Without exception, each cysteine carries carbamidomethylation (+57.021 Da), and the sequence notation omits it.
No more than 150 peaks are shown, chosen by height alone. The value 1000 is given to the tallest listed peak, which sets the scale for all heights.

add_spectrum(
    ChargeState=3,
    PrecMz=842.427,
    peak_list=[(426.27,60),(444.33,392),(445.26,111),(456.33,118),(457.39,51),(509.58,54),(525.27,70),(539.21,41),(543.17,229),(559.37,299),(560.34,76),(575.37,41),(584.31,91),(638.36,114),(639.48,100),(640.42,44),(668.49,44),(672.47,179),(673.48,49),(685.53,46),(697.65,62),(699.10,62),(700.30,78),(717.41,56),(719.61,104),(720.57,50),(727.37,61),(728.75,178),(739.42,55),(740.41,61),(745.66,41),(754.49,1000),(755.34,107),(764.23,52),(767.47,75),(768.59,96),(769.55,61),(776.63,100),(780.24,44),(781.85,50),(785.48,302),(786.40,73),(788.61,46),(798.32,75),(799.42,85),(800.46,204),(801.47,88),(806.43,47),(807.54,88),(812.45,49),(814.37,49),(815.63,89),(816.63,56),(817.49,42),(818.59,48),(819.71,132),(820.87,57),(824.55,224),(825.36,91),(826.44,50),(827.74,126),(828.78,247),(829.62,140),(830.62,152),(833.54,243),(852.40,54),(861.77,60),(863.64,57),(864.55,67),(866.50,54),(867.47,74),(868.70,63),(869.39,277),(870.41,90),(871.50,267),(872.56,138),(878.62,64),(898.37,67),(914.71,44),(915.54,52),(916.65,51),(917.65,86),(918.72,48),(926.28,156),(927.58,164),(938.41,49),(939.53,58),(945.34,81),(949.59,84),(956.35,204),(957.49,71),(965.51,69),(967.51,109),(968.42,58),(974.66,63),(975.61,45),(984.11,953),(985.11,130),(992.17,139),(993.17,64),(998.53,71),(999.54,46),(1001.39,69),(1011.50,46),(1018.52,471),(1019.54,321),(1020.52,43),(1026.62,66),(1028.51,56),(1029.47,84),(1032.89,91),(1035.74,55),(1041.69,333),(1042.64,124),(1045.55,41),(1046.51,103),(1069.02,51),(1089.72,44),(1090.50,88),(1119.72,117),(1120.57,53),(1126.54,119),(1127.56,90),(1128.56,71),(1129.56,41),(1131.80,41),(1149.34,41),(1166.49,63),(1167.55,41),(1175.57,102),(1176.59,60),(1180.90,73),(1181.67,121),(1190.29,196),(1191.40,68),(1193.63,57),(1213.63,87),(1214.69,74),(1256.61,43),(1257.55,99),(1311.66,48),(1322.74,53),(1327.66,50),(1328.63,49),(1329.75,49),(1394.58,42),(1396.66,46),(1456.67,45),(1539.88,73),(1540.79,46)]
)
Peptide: DPDSQPSAASPLGGNIFAQIDPTVK
Match confidence: probable
PTMs: none | Formula: C110H173N29O39 | Backbone bonds with an ion: 14 of 24 | Observed mass: 2524.259 Da
Peak labels: y4 (444.33), y5 (559.37), y6 (672.47), y7 (800.46), y8 (871.50), y9 (1018.52), y15(2+) (785.48), y20(2+) (992.17), b5 (543.17), b7 (727.37), b8 (798.32), b9 (869.39), b10 (956.35), b12 (1166.49), b15 (1394.58), b16(2+) (754.49), b19(2+) (927.58), b20(2+) (984.11), b21(2+) (1041.69), b24(2+) (1190.29), y4-H2O (426.27), y15-H2O(2+) (776.63), b10-H2O (938.41), b22(2+) or y22-H2O(2+) (1090.50), y4+i (445.26), y5+i (560.34), y6+i (673.48), y7+i (801.47), b9+i (870.41), y8+i (872.56), b10+i (957.49), y9+i (1019.54), b12+i (1167.55)

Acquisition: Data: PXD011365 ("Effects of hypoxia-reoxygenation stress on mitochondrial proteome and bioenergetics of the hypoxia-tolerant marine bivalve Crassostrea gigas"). The biological source of the sample is Magallana gigas. The sample: material: gill mitochondria; extract: phosphoprotein-enriched mitochondrial proteins. Proteins were digested with trypsin. Fragment tolerance: 0.5 m/z.